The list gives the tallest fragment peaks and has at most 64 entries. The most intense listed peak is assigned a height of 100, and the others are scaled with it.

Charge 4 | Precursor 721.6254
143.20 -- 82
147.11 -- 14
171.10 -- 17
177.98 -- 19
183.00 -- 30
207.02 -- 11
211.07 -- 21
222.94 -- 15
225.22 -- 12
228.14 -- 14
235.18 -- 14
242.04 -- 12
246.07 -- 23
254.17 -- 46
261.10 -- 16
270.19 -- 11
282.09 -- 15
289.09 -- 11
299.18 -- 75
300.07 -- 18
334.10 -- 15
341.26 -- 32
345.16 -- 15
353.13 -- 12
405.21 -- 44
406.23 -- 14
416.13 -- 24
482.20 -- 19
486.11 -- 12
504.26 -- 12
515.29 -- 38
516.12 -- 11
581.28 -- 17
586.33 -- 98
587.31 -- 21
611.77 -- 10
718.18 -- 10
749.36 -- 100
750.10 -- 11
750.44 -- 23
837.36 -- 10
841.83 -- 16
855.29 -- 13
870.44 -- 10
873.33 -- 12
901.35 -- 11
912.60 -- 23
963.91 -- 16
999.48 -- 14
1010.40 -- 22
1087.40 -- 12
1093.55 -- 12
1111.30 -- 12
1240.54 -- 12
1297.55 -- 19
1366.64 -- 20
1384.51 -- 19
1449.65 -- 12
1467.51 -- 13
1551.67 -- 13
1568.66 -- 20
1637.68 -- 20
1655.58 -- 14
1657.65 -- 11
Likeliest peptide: [Carbamidomethyl]-LKPIAAEVYEHTEGSTTSYYAVAVVK
Match probability: 25%
Labelled peaks: a1 (143.20) | y1 (147.11) | b1 (171.10) | y2-H2O (228.14) | y2 (246.07) | b2-NH3 (282.09) | b2 (299.18) | y3 (345.16) | y4 (416.13) | y5 (515.29) | y5 M+1 (516.12) | y6 (586.33) | y6 M+1 (587.31) | y7 (749.36) | b15^2 (841.83) | y8 or y17-H2O^2 (912.60) | y9 (999.48)

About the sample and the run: Enzymatic digestion was performed using trypsin. The fragmentation method was HCD. Low-resolution MS/MS; allow 0.5 m/z on fragment masses.